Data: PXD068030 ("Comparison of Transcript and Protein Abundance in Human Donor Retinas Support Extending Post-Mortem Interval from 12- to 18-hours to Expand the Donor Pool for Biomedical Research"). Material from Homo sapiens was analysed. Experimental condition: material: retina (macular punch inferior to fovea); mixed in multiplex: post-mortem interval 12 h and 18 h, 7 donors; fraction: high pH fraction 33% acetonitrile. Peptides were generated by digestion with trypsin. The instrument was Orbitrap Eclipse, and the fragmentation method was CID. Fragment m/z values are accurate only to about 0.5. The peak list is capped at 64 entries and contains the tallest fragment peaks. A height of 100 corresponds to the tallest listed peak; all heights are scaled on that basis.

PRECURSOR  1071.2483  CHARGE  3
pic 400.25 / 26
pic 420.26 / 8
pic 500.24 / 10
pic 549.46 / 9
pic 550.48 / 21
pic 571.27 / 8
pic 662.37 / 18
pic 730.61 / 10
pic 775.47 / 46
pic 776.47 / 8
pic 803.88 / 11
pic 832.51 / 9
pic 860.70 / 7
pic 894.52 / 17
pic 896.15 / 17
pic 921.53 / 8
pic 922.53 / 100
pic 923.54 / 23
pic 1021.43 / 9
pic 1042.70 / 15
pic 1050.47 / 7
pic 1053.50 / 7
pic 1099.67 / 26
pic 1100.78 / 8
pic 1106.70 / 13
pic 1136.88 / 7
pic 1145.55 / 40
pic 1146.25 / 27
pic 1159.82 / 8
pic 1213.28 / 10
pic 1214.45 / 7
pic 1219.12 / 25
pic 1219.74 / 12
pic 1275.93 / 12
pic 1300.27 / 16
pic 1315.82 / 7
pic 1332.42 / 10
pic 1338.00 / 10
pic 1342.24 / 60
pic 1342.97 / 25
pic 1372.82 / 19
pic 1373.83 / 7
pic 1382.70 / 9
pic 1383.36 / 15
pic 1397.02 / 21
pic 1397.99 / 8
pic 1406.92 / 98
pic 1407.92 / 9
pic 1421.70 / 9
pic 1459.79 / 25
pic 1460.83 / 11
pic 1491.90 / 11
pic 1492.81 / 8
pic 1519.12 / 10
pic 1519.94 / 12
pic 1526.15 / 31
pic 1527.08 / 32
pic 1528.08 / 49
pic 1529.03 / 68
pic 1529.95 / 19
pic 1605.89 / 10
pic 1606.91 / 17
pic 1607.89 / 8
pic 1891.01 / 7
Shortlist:
1. (+304.21)-DELLFPSWEALFSGSEGPLK(+304.21)PGAR - almost certain
Modifications: a TMTpro tag on the N-terminus and a TMTpro tag on K20
Chemical formula: C136[13C]14H229N31[15N]4O42
Theoretical neutral mass: 3210.7210 Da
Precursor mass error: +0.6 ppm
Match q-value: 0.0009
Protein: Collagen alpha-1(XVIII) chain (COL18A1, P39060)
Position in protein: 1647-1670
Residues whose order the peaks leave open: P6-S7, W8-E9, S15-E16, P18-L19, P21-A23
Ions assigned:
400.25: y4
420.26: b1
550.48: y8++
662.37: b3
730.61: y12++
775.47: b4
776.47: b4 M+1
803.88: y13++
832.51: y5
860.70: y14++
894.52: a5
896.15: y15++
922.53: b5
923.54: b5 M+1
1042.70: y7
1053.50: y17++
1099.67: y8
1100.78: y8 M+1
1106.70: b7
1145.55: y19++
1219.12: y20++
1275.93: y21++
1315.82: y10
1332.42: y22++
1372.82: y11
1373.83: y11 M+1
1397.02: y23++
1406.92: b20++
1421.70: b9
1459.79: y12
1460.83: y12 M+1
1492.81: b10
1519.12: b23++
1605.89: b11
1606.91: y13
1607.89: y13 M+1